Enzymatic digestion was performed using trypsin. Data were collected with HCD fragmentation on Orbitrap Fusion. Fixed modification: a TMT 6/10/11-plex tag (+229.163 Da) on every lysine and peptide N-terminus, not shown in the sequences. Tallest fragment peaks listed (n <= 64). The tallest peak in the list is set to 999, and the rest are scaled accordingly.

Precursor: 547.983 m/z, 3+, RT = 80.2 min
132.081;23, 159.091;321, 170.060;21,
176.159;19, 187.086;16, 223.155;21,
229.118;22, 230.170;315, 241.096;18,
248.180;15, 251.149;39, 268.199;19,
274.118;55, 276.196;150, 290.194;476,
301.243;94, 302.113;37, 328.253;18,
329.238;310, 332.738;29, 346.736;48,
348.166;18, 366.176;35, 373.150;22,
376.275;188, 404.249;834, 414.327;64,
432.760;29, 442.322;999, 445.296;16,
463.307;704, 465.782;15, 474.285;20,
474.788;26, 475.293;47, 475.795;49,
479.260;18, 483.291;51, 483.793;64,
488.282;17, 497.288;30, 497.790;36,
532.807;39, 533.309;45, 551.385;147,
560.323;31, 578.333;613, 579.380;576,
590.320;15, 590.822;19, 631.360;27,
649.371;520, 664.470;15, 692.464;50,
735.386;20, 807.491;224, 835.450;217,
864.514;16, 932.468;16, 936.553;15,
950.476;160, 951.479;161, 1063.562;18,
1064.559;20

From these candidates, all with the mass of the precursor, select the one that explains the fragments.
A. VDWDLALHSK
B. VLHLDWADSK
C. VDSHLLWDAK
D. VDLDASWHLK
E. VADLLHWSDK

B. Matched b and y fragment ions: 4 for A, 18 for B, 2 for C, 2 for D and 4 for E.

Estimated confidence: 0.99
Interpreted peaks: immonium W at 159.091; int(LH-CO) at 223.155; int(LD) at 229.118; whole tag at 230.170; int(LH) at 251.149; int(DW-CO) at 274.118; b3^2 at 290.194; a1 at 301.243; int(DW) at 302.113; b1 at 329.238; b4^2 at 346.736; int(HLD) at 366.176; int(DWA) at 373.150; y1 at 376.275; b5^2 at 404.249; a2 at 414.327; b2 at 442.322; y2-H2O at 445.296; y2 at 463.307; int(LHLD) at 479.260; b6-H2O^2 at 488.282; b6^2 at 497.288; b6^2 iso1 at 497.790; b7^2 at 532.807; b7^2 iso1 at 533.309; a3 at 551.385; y3-H2O at 560.323; y3 at 578.333; b3 at 579.380; b8^2 at 590.320; b8^2 iso1 at 590.822; y4-H2O at 631.360; y4 at 649.371; a4 at 664.470; b4 at 692.464; b5 at 807.491; y5 at 835.450; y6-H2O at 932.468; y6 at 950.476; y6 iso1 at 951.479; y7 at 1063.562; y7 iso1 at 1064.559